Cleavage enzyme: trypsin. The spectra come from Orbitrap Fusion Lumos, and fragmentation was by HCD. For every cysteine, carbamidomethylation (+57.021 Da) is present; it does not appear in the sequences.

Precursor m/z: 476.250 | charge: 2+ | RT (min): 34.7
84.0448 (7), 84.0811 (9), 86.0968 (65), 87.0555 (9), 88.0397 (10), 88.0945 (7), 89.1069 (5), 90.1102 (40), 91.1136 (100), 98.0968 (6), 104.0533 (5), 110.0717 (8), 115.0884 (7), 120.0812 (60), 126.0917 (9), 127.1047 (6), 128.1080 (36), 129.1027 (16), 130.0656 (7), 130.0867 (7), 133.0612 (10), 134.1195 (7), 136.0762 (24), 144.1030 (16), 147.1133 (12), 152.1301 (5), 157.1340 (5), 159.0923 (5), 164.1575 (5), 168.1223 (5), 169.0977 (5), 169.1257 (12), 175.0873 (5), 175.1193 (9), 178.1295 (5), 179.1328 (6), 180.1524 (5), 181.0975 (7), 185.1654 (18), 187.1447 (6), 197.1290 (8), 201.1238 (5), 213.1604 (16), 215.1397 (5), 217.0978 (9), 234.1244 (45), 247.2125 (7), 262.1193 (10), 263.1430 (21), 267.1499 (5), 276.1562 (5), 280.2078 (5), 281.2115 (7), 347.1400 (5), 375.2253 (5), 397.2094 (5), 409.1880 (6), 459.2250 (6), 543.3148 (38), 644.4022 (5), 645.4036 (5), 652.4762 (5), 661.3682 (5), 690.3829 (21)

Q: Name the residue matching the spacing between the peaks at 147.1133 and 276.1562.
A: A residue mass of 129.0426, that of glutamate (E), matches the observed gap of 129.0429.

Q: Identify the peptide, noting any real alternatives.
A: NFFPAVEK
Assignment confidence: 98%

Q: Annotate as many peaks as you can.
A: y1 +K at 147.11; y2 +E at 276.16; y3 +V at 375.23; y5 +PA at 543.31; y6 +F at 690.38; b2 +NF at 262.12; b3 +F at 409.19; y1-H2O at 129.10; y1-NH3 at 130.09; a1 at 87.06; a2 at 234.12; int(PAVE) at 397.21; E-H2O immonium at 84.04; K-NH3 immonium at 84.08; F immonium at 120.08

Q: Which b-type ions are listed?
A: b2 and b3.

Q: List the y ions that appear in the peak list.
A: y1, y2, y3, y5 and y6.

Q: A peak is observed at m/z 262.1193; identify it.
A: m/z 262.1193 is labelled b2, which refers to the first 2 residues (NF), charge 1+.